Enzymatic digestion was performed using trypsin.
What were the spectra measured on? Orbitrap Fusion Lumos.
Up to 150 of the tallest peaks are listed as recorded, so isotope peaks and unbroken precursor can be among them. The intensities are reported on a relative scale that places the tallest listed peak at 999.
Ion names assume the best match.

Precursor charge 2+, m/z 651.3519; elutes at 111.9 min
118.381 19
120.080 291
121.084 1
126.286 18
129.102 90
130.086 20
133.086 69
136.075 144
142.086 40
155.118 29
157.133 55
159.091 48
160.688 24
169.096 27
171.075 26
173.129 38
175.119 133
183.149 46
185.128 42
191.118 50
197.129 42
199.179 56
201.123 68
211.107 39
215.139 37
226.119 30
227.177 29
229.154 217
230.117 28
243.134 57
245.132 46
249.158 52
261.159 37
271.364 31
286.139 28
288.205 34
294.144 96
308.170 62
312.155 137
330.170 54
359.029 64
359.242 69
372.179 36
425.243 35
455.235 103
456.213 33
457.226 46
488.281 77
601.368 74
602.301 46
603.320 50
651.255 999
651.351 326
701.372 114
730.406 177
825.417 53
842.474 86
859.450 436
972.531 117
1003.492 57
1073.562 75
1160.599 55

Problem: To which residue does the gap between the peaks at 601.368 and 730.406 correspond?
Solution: The step is 129.038; glutamate (E) has residue mass 129.043 and matches it.

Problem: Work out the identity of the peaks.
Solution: y1 +R at 175.119 | y2 +I at 288.205 | y3 +A at 359.242 | y4 +E at 488.281 | y5 +L at 601.368 | y6 +E at 730.406 | y7 +E at 859.450 | y8 +L at 972.531 | y9 +T at 1073.562 | y10 +S at 1160.599 | b1 +[+42.0106]-V at 142.086 | b3 +ST at 330.170 | b2-H2O at 211.107 | b3-H2O at 312.155 | b4-H2O at 425.243 | a2 at 201.123 | p^2+ at 651.351

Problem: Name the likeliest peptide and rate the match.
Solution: [+42.0106]-VSTLEELEAIR 0.99

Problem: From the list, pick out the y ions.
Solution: y1, y2, y3, y4, y5, y6, y7, y8, y9 and y10.

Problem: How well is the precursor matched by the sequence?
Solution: A theoretical m/z of 651.3510 puts the error at +1.4 ppm.